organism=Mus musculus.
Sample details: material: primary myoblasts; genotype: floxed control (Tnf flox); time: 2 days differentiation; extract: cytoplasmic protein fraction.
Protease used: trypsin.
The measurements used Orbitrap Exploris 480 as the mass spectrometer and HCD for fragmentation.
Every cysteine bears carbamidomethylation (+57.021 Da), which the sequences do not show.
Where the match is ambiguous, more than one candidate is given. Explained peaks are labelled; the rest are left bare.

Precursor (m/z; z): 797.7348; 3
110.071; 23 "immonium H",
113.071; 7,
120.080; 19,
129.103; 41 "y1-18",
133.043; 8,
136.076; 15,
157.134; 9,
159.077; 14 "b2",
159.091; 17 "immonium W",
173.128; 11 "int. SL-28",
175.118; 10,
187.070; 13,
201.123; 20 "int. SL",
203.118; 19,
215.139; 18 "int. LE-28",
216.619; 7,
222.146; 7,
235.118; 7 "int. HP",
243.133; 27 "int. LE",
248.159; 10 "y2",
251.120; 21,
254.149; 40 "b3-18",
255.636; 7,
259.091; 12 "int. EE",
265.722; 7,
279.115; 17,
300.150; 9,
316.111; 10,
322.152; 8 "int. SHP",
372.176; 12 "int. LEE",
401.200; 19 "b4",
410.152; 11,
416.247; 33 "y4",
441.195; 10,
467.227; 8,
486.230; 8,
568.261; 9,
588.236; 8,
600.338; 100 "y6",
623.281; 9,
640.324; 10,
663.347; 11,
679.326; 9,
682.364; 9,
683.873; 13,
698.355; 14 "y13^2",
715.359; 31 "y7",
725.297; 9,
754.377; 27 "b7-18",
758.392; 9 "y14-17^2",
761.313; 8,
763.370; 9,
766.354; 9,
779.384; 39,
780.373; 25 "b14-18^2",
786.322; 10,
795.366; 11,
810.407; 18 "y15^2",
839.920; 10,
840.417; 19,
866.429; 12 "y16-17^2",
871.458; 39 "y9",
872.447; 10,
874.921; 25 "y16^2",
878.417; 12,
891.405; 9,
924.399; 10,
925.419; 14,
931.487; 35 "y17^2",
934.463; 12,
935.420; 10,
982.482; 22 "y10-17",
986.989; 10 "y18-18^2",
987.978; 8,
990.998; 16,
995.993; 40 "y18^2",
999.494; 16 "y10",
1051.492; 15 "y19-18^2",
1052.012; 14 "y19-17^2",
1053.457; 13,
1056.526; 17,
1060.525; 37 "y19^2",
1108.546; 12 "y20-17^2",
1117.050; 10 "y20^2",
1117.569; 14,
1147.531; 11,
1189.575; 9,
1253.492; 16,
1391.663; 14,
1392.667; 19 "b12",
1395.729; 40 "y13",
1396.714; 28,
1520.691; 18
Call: ASLEEIESHPWLQGVDPSPATK (prob. 99%)
Elemental formula: C106H163N27O36
Monoisotopic mass: 2390.1754 Da
Bonds covered: 13 of 21
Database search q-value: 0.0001
Taxon: Mus musculus
Observed mass: 2390.183 Da
Order taken from the database: A1-S2, S8-H9, P10-L12, G14-V15, P17-S18, P19-A20, T21-K22